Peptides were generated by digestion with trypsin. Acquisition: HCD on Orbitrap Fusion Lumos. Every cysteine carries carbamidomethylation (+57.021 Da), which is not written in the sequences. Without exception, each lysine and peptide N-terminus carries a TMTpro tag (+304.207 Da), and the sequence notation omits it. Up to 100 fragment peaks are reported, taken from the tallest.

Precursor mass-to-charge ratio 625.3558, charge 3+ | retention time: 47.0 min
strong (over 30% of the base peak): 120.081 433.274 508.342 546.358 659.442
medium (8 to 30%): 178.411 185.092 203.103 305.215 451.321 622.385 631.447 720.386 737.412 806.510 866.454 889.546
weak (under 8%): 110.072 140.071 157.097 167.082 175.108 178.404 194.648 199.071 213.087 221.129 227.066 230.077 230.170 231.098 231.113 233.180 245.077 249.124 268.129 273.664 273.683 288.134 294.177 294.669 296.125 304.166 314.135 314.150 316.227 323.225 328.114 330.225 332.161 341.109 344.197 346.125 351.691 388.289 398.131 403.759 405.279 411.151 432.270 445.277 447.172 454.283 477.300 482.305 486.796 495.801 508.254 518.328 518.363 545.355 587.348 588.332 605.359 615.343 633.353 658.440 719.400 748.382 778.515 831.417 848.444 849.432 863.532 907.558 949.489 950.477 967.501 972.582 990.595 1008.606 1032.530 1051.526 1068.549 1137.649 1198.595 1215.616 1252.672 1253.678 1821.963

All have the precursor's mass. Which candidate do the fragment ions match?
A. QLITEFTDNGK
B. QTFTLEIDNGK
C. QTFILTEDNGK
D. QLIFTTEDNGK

QLIFTTEDNGK, labeled D. Count the b and y ions that match: 11 for A, 7 for B, 11 for C and 16 for D.

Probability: 99%
Ions assigned:
120.081 → imm(F)
175.108 → internal-TT-28
185.092 → internal-TT-18
203.103 → internal-TT
213.087 → internal-TE-18
221.129 → internal-FT-28
227.066 → internal-ED-18
230.077 → internal-DN
231.098 → internal-TE
231.113 → internal-FT-18
245.077 → internal-ED
249.124 → internal-FT
305.215 → cleaved tag
328.114 → internal-TED-18
346.125 → internal-TED
405.279 → a1
433.274 → b1
447.172 → internal-TTED
451.321 → y1
508.342 → y2
518.363 → a2
546.358 → b2
605.359 → y3-17
622.385 → y3
631.447 → a3
659.442 → b3
719.400 → y4-18
720.386 → y4-17
737.412 → y4
778.515 → a4
806.510 → b4
848.444 → y5-18
849.432 → y5-17
866.454 → y5
889.546 → b5-18
907.558 → b5
949.489 → y6-18
950.477 → y6-17
967.501 → y6
990.595 → b6-18
1008.606 → b6
1051.526 → y7-17
1068.549 → y7
1137.649 → b7
1198.595 → y8-17
1215.616 → y8
1252.672 → b8
1253.678 → b8 M+1